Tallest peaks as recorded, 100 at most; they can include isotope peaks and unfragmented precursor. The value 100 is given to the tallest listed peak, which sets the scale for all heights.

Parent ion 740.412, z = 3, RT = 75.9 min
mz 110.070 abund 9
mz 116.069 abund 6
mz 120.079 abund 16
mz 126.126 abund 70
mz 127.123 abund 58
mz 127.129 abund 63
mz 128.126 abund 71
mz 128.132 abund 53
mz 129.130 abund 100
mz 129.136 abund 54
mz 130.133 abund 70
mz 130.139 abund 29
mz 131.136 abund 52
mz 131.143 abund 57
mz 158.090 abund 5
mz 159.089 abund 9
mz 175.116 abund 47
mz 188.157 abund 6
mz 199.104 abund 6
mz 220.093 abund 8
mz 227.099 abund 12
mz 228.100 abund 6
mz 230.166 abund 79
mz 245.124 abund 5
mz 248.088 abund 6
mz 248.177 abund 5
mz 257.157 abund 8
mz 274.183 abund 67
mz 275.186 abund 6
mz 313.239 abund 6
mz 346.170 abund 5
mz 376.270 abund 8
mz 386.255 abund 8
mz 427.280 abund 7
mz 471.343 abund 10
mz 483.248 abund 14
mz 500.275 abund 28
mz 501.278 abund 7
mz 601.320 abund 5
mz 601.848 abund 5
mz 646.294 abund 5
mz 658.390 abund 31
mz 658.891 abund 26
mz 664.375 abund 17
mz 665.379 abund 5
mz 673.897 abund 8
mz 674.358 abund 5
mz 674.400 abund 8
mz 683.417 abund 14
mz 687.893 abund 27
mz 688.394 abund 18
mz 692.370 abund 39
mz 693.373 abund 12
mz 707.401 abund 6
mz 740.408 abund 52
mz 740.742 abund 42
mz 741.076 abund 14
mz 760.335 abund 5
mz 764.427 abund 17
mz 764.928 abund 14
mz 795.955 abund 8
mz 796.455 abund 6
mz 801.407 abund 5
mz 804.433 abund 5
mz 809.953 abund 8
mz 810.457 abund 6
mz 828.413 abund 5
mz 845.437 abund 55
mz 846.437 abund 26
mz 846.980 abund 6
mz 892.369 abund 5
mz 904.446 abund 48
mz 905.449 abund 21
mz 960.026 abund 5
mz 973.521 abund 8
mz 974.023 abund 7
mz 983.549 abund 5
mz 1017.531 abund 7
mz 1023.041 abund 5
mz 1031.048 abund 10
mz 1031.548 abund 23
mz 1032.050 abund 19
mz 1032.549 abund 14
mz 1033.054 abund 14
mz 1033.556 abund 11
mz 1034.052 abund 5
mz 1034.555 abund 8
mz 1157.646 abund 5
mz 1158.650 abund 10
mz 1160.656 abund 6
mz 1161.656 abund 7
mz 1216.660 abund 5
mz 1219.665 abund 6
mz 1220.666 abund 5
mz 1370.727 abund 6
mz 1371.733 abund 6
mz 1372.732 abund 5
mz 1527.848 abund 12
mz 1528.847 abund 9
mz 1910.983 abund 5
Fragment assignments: {"175.12": "y1+", "274.18": "y2+", "500.28": "y4+", "601.32": "y5+", "845.44": "y7+", "601.85": "y8++", "658.39": "y9++", "1527.85": "y11+", "764.43": "y11++", "692.37": "b3+", "904.45": "b5+", "1017.53": "b6+", "687.89": "b7++", "809.95": "b9++", "973.52": "b12++", "158.09": "y1-NH3+", "257.16": "y2-NH3+", "483.25": "y4-NH3+", "828.41": "y7-NH3+", "674.36": "b3-H2O+", "664.38": "a3+", "740.41": "p+++", "199.10": "int TP", "227.10": "int PE", "245.12": "int PF", "346.17": "int PFT", "471.34": "int LK[TMT6plex]", "683.42": "int PDLK[TMT6plex]", "120.08": "imm. F", "230.17": "whole tag", "126.13": "tag reporter", "127.12": "tag reporter", "127.13": "tag reporter", "128.13": "tag reporter", "128.13": "tag reporter", "129.13": "tag reporter", "129.14": "tag reporter", "130.13": "tag reporter", "130.14": "tag reporter", "131.14": "tag reporter", "131.14": "tag reporter", "275.19": "y2+ 13C", "501.28": "y4+ 13C", "658.89": "y9++ 13C", "665.38": "a3+ 13C", "688.39": "b7++ 13C", "693.37": "b3+ 13C", "740.74": "p+++ 13C", "741.08": "p+++ 13C2", "764.93": "y11++ 13C", "810.46": "b9++ 13C", "846.44": "y7+ 13C", "905.45": "b5+ 13C", "974.02": "b12++ 13C", "1528.85": "y11+ 13C"}
Candidate: [TMT6plex]-FSK[Succinyl]PDLK[TMT6plex]PFTPEVR (prob. 90%)
Theoretical neutral mass: 2218.2403 Da; Explained intensity: 82%; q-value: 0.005; Protein's organism: Mus musculus; Measured neutral mass: 2218.214 Da; Order taken from the database: F1-K3, P4-D5, P8-F9, P11-E12

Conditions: The sample originates from Mus musculus. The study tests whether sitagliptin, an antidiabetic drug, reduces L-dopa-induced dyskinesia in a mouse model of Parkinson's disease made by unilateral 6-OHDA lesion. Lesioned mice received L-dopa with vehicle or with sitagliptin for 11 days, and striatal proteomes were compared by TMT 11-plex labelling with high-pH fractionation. Recorded for this sample: run type: fraction series; material: striatum; mixed conditions: vehicle + L-dopa and sitagliptin + L-dopa; fraction: fraction 05. The peptides result from digestion with trypsin. The measurements used Orbitrap Exploris 240 as the mass spectrometer and HCD for fragmentation.